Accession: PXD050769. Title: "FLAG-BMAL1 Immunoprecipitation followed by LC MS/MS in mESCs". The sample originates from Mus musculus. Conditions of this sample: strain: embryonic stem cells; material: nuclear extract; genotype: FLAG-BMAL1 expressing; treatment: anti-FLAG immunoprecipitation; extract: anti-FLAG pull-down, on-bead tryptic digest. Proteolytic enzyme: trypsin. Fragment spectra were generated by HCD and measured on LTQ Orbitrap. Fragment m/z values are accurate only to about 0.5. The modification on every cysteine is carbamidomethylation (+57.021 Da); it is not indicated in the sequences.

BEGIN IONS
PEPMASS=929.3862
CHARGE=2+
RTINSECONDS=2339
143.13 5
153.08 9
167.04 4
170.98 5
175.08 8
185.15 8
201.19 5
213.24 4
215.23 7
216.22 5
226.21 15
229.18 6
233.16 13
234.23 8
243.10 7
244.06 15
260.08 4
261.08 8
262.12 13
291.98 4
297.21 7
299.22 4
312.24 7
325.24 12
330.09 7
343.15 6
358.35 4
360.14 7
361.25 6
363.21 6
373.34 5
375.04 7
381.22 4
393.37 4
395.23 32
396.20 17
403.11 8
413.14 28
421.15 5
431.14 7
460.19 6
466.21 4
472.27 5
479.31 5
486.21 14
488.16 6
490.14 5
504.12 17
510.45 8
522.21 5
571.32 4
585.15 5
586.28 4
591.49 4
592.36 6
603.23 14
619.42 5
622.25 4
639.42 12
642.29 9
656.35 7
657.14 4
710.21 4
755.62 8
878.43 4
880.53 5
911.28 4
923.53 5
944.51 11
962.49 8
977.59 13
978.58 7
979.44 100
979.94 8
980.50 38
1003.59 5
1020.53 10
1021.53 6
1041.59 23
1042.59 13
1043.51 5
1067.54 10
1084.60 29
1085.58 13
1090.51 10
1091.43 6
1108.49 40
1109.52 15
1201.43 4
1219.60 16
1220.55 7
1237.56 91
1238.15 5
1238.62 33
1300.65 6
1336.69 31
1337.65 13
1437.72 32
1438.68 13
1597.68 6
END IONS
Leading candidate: EMCTVEEPNEEFTSR
Probability correct: 99%
Close rivals: -
Mods: only the fixed ones; Theoretical neutral mass: 1856.7557 Da; Bond coverage: 11 of 14; Order not fixed by the main ion series: E1-M2, P8-E10
Annotation: 175.08 [y1] | 233.16 [a2] | 243.10 [b2-H2O] | 244.06 [b2-NH3 or y2-H2O] | 261.08 [b2] | 262.12 [y2] | 363.21 [y3] | 403.11 [b3-H2O] | 421.15 [b3] | 504.12 [b4-H2O] | 510.45 [y4] | 522.21 [b4] | 603.23 [b5-H2O] | 619.42 [y10++] | 622.25 [y5-NH3] | 639.42 [y5] | 962.49 [y8-NH3] | 979.44 [y8] | 1090.51 [b9 or y9-H2O] | 1108.49 [y9] | 1109.52 [y9 13C] | 1201.43 [b10-H2O] | 1219.60 [y10-H2O or b10] | 1237.56 [y10] | 1336.69 [y11] | 1337.65 [y11 13C] | 1437.72 [y12] | 1438.68 [y12 13C] | 1597.68 [y13]